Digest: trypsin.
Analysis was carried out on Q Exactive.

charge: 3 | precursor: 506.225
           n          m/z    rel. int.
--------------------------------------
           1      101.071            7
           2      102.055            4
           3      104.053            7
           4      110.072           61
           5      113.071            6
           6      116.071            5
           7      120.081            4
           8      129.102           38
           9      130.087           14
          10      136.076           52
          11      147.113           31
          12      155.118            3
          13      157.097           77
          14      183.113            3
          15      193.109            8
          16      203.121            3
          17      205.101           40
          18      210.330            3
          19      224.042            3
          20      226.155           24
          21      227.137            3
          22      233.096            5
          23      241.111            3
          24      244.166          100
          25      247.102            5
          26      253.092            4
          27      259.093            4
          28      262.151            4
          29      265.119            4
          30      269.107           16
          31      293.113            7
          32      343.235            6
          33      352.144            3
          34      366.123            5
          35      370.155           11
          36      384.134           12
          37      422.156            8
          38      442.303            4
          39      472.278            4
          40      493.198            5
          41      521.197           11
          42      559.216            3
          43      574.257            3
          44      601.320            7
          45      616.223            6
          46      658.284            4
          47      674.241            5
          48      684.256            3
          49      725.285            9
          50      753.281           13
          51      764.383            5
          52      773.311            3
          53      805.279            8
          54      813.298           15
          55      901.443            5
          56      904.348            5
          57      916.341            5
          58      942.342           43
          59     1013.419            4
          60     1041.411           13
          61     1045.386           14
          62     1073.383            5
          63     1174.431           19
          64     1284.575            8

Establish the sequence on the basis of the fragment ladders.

The precursor at m/z 506.225, charge 3+, has a neutral mass of 1515.653 Da.

From the C-terminus, the y series, with water plus one proton (19.018) as its origin:
y1 147.113: +128.095 = K
y2 244.166: +97.053 = P
y3 343.235: +99.069 = V
y4 472.278: +129.043 = E
y5 601.320: +129.042 = E
y6 764.383: +163.063 = Y
y7 901.443: +137.060 = H
y ion 1284.575: +383.132 = a gap of unknown composition
Spacing between the final y ion and MH+: 232.09 = a gap that fits M + T (order open)

b ions: N-terminus first, starting mass one proton (1.007):
b2 233.096: +232.089 = a gap that fits M + T (order open)
b3 370.155: +137.059 = H
b5 616.223: +246.068 = a gap that fits D + M (order open)
b6 753.281: +137.058 = H
b7 916.341: +163.060 = Y
b8 1045.386: +129.045 = E
b9 1174.431: +129.045 = E
Beyond the last b ion, up to the whole peptide (MH+, less water): 324.22 = a gap of unknown composition

These singly charged ions give only part of the sequence: [232.089 Da]H[246.068 Da]HYEEVPK.

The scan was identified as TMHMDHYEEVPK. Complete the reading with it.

TM weighs 232.088, for the gap of 232.089.
MD weighs 246.067, for the gap of 246.068.
The peptide's calculated mass is 1515.649 Da.

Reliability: confident, 99%
Peaks accounted for: 102.055 E immonium, 104.053 M immonium, 110.072 H immonium, 129.102 y1-H2O, 130.087 y1-NH3, 136.076 Y immonium, 147.113 y1, 205.101 a2, 226.155 y2-H2O, 227.137 y2-NH3, 233.096 b2, 241.111 int. MH-CO, 244.166 y2, 253.092 int. DH, 259.093 int. EE, 265.119 int. YE-CO, 269.107 int. MH, 293.113 int. YE, 343.235 y3, 352.144 b3-H2O, 370.155 b3, 384.134 int. HMD, 422.156 int. YEE, 472.278 y4, 559.216 int. HYEE, 574.257 y9++, 601.320 y5, 616.223 b5, 725.285 a6, 753.281 b6, 764.383 y6, 901.443 y7, 916.341 b7, 1045.386 b8, 1174.431 b9, 1284.575 y10